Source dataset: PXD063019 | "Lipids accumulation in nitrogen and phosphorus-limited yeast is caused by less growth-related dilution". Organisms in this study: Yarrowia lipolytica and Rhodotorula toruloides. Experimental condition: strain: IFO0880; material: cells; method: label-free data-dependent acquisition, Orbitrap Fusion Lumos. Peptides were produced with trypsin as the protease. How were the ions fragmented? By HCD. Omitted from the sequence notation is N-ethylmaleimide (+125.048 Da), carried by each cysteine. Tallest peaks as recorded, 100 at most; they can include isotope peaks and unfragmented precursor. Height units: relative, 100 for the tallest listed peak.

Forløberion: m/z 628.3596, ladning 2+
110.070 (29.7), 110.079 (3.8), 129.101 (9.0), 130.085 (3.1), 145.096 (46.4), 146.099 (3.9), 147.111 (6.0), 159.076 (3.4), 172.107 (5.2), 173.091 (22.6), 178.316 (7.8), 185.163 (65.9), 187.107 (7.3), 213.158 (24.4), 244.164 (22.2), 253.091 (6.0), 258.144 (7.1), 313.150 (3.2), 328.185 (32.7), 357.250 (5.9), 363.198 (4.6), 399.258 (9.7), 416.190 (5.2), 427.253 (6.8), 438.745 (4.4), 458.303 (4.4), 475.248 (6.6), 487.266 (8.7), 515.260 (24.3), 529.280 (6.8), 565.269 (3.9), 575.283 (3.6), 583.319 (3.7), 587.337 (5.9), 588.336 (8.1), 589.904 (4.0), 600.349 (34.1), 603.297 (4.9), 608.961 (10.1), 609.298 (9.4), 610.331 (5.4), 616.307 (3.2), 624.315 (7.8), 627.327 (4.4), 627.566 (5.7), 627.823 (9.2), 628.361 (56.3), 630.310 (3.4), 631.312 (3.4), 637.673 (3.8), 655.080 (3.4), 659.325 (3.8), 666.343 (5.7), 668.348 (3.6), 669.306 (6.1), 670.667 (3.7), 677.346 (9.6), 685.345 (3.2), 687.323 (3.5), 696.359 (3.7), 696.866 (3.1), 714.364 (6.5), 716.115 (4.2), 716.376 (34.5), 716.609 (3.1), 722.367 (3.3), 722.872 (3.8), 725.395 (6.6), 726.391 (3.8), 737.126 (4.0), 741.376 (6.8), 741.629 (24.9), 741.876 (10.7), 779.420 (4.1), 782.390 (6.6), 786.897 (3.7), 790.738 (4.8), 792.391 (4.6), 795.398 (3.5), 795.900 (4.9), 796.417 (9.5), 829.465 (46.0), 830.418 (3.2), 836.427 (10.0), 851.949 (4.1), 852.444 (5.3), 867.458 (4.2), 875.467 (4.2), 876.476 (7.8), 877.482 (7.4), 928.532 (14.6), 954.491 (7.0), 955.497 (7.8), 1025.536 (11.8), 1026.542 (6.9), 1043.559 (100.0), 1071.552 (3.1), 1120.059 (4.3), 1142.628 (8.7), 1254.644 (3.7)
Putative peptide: LVDVLEETLPK (prob. 99%)
Mods: none; Formula: C57H98N12O19; Error: -2.0 ppm; Share of listed intensity explained: 45%; Cleavages seen: 9 of 10; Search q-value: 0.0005; Observed mass: 1254.705 Da
Peak annotations: y1 = 147.111, y2 = 244.164, y3 = 357.250, y5 = 587.337, y6 = 716.376, y7 = 829.465, y8 = 928.532, y9 = 1043.559, y10 = 1142.628, b2 = 213.158, b3 = 328.185, b4 = 427.253, y1-H2O = 129.101, y1-NH3 = 130.085, y9-H2O = 1025.536, a2 = 185.163, a4 = 399.258, parent(2+) = 628.361, y9-H2O M+1 = 1026.542
Another precursor seems to contribute: TATGVAQHDIASAAHLAQHDIASAAHLAQEK, 5+, precursor 627.52. Ions: b2 = 173.091, y4 = 475.248, y5 = 588.336, y6 = 725.395, y9 = 954.491